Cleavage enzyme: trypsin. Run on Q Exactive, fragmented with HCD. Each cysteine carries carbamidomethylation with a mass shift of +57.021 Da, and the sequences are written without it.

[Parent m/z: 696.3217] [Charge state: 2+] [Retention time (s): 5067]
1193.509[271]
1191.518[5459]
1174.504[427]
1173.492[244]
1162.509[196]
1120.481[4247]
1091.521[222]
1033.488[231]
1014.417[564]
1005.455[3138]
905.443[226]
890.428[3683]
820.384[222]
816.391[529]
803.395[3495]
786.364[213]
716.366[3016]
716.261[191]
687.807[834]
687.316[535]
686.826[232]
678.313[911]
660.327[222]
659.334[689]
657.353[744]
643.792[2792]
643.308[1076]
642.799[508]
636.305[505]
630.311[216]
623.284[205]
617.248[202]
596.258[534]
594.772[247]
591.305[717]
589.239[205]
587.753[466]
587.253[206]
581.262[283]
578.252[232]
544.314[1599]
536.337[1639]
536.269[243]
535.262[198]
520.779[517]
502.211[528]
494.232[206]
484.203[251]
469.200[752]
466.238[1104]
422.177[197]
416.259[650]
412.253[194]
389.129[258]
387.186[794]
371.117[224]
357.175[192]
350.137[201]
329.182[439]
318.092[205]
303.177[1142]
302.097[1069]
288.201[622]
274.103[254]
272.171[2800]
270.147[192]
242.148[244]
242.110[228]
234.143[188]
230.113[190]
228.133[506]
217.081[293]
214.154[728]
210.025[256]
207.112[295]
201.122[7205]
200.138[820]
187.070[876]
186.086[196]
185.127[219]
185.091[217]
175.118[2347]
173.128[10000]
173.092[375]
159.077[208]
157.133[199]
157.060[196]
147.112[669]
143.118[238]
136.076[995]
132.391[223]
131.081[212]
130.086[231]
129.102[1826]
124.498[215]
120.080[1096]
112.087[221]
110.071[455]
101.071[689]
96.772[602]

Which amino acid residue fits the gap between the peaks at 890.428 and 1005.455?
The residue mass of aspartate (D) is 115.027, which matches the gap of 115.027.

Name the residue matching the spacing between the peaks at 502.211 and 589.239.
Observed 87.028, residue mass 87.032, matched to serine (S).

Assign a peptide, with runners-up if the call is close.
SLADDSSGDQLQR
Estimated probability: 99%

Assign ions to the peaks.
- 173.13: a(2)
- 201.12: b(2)
- 1191.52: y(11)
- 1120.48: y(10)
- 890.43: y(8)
- 803.40: y(7)
- 1005.46: y(9)
- 716.37: y(6)
- 643.79: y(12)-H2O++
- 175.12: y(1)
- 544.31: y(4)
- 303.18: y(2)
- 302.10: int(ADD)
- 187.07: int(AD)
- 687.81: p-NH3++
- 387.19: b(4)
- 214.15: int(QL-CO)
- 101.07: immonium Q
- 416.26: y(3)
- 687.32: p-H2O++
- 596.26: y(11)++
- 502.21: b(5)
- 587.75: y(11)-NH3++
- 389.13: int(ADDS)
- 484.20: b(5)-H2O
- 242.15: int(QL)
- 112.09: immonium R-NH3
- 185.13: int(LA)
- 786.36: y(7)-NH3
- 159.08: int(AD-CO)
- 587.25: y(11)-H2O++
- 318.09: int(DDS)
- 589.24: b(6)
- 157.13: int(LA-CO)
- 357.18: int(DQL)

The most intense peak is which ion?
m/z 173.128, ion a(2), the first 2 residues (SL), charge 1+, minus CO.

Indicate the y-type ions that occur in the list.
y1, y2, y3, y4, y6, y7, y8, y9, y10 and y11.

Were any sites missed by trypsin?
Zero.